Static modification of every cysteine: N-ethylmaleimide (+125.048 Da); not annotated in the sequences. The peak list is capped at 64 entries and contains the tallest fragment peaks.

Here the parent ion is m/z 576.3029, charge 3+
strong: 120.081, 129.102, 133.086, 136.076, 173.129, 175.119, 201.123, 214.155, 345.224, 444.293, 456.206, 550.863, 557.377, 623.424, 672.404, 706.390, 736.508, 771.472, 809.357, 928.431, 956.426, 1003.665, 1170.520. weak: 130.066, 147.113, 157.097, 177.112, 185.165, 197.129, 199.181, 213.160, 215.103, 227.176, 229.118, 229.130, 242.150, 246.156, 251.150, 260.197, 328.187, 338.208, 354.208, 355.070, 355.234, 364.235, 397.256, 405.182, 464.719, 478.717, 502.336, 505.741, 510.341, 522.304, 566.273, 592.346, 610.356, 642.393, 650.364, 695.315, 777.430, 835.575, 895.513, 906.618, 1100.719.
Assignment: FRFDENFVDLVVAR
Reliability: 99%
Modified residues: none
Elemental formula: C80H119N21O22
Calculated monoisotopic mass: 1725.8839 Da
Cleavages seen: 10 of 13
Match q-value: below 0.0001
From protein: WASH complex subunit homolog 5 (Strump, Q9VUY8)
Stretches of unproven order: F1-D4
Interpreted peaks: immonium F at 120.081, y1 at 175.119, int(LV-CO) at 185.165, int(DL-CO) at 201.123, int(LV) at 213.160, int(VD) at 215.103, int(DL) at 229.118, y2-NH3 at 229.130, y2 at 246.156, int(VDL) at 328.187, y3 at 345.224, b6++ at 405.182, y4 at 444.293, b7++ at 478.717, y5 at 557.377, b4 at 566.273, y6 at 672.404, b5 at 695.315, y7 at 771.472, b6 at 809.357, a7 at 928.431, b7 at 956.426, b9 at 1170.520
Likely interfering peptide: QLLVSSPPAVLILHLK/3 at m/z 576.70, with y1 at 147.113, b2 at 242.150, y2 at 260.197, b3 at 355.234, y3 at 397.256, y4 at 510.341, y5 at 623.424, y6 at 736.508, y7 at 835.575, y8 at 906.618, y9 at 1003.665, y10 at 1100.719

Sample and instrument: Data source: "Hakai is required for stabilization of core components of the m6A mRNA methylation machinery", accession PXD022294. The sample comes from Drosophila melanogaster. Sample conditions: strain: S2R+; material: cells; genotype: control knockdown (lacZ dsRNA). The digest was prepared with trypsin. For these measurements the instrument was Q Exactive Plus and fragmentation was done by HCD.